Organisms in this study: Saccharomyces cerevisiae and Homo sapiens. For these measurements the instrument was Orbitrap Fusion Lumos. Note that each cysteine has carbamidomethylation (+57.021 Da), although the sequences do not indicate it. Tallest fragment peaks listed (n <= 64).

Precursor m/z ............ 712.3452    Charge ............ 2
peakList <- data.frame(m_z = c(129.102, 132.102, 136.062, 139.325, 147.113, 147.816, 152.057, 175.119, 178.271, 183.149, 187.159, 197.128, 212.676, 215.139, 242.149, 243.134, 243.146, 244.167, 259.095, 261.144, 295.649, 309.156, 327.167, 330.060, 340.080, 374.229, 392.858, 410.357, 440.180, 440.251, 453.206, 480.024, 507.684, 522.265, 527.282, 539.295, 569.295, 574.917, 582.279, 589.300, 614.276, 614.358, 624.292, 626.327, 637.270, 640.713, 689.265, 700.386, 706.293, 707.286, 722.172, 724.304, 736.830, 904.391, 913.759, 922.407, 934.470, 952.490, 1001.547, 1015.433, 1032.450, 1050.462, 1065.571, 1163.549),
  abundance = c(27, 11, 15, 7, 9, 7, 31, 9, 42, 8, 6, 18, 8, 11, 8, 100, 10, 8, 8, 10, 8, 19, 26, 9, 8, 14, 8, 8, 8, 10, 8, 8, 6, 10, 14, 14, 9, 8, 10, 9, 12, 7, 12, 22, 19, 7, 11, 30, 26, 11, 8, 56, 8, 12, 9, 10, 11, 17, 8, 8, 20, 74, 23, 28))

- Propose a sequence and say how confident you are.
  {"KNS[+79.9663]NLSPTQIEL": 0.99}

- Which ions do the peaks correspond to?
  132.102 (y1) | 261.144 (y2) | 374.229 (y3) | 700.386 (y6) | 243.146 (b2) | 637.270 (b5) | 724.304 (b6) | 922.407 (b8) | 1050.462 (b9) | 1163.549 (b10) | 582.279 (b10++) | 243.134 (y2-H2O) | 539.295 (b5-H3PO4) | 626.327 (b6-H3PO4) | 706.293 (b6-H2O) | 707.286 (b6-NH3) | 904.391 (b8-H2O) | 952.490 (b9-H3PO4) | 1032.450 (b9-H2O) | 1065.571 (b10-H3PO4) | 242.149 (internal-QI) | 309.156 (internal-PTQ-H2O) | 327.167 (internal-PTQ) | 440.251 (internal-PTQI) | 569.295 (internal-PTQIE)

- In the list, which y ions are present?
  y1, y2, y3 and y6.

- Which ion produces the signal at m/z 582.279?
  m/z 582.279 corresponds to b10++, i.e. the first 10 residues (KNSNLSPTQI), charge 2+.

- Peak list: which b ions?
  b2, b5, b6, b8, b9 and b10.